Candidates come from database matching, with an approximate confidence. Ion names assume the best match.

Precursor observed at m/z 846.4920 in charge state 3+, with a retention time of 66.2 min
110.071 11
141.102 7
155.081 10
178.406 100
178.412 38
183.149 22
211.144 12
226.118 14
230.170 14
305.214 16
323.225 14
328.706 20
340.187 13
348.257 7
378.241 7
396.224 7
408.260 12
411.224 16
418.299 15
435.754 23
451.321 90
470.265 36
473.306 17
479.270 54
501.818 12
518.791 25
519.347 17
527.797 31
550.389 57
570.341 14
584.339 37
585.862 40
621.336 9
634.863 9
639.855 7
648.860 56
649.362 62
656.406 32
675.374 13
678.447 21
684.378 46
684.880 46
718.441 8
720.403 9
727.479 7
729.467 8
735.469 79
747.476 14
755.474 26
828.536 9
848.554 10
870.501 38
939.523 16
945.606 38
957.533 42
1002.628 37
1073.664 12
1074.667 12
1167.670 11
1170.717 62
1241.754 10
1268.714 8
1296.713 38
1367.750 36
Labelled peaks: 110.071 [Imm-H], 155.081 [internal GP], 183.149 [internal PL-CO], 211.144 [internal PL], 226.118 [internal PAG], 305.214 [whole tag], 328.706 [b3²⁺], 340.187 [internal PLE], 378.241 [b4²⁺], 396.224 [internal PLGQ], 411.224 [internal PLEA], 418.299 [b1], 435.754 [b5²⁺], 451.321 [y1], 470.265 [b6-H2O²⁺], 473.306 [y6²⁺], 479.270 [b6²⁺], 501.818 [y7²⁺], 518.791 [b7-H2O²⁺], 519.347 [b2], 527.797 [b7²⁺], 550.389 [y2], 584.339 [b8²⁺], 585.862 [y9²⁺], 639.855 [b9-H2O²⁺], 648.860 [b9²⁺], 649.362 [b9²⁺+i], 656.406 [b3], 675.374 [b10-H2O²⁺], 678.447 [y3], 684.378 [b10²⁺], 684.880 [b10²⁺+i], 718.441 [y4-NH3], 727.479 [a4], 735.469 [y4], 755.474 [b4], 848.554 [y5], 870.501 [b5], 939.523 [b6-H2O], 945.606 [y6], 957.533 [b6], 1002.628 [y7], 1073.664 [y8], 1074.667 [y8+i], 1167.670 [b8], 1170.717 [y9], 1241.754 [y10], 1268.714 [a9], 1296.713 [b9], 1367.750 [b10]
Shortlist:
1. [TMTpro]-LTHVDSPLEAPAGPLGQVK[TMTpro] | 0.99
Modifications: a TMTpro tag on the N-terminus and a TMTpro tag on K19
Molecular formula: C102[13C]14H191N25[15N]4O33
Calculated mass: 2536.4510 Da
Mass error: +1.2 ppm
Intensity explained: 84%
Bonds covered: 18 of 18
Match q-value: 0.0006
Protein's organism: Homo sapiens

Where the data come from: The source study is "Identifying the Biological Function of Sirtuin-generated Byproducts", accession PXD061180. Taxonomy: Homo sapiens. Sample details: strain: HCT116; material: cell lysate; extract: soluble fraction after 48-58 °C heat gradient; multiplexed treatments: water control, O-acetyl-ADP-ribose, ADP-ribose, nicotinamide, NAD, AMP (1 mM each). Protein cleavage by trypsin. Spectra from Orbitrap Fusion Lumos, fragmentation method HCD.